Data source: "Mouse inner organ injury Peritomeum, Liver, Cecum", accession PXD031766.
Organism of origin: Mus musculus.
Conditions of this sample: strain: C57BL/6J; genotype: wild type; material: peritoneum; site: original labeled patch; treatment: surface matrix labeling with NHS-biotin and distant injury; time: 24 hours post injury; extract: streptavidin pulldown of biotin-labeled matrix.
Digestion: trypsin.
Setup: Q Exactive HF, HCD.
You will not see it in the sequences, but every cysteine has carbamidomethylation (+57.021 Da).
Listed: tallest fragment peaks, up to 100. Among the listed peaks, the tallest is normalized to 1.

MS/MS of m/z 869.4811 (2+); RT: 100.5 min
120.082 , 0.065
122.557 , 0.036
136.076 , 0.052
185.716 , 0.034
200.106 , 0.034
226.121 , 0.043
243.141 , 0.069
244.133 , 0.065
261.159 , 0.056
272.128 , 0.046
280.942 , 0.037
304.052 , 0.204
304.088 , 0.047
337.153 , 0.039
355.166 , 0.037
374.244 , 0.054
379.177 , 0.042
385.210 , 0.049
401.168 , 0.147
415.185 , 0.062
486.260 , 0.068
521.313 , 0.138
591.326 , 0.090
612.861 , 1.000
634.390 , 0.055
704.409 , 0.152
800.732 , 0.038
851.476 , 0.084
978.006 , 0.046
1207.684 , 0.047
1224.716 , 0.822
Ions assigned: y3 +GGK at 261.159, y4 +L at 374.244, y5 +F at 521.313, y6 +L at 634.390, y11 at 1224.716, y11^2 at 612.861, b4 at 415.185, y3-NH3 at 244.133, y11-NH3 at 1207.684, internal DGV at 272.128, internal P(+15.99)QH at 379.177, internal EDGV at 401.168, internal P(+15.99)QHLV at 591.326, internal P(+15.99)QHLVL at 704.409, imm. F at 120.082
Best match: IEDGVP(+15.99)QHLVLFLGGK
How sure: less likely, 30%
Alternative assignments: IEDGVPQH(+15.99)LVLFLGGK - less likely, 10%
Measured neutral mass: 1736.948 Da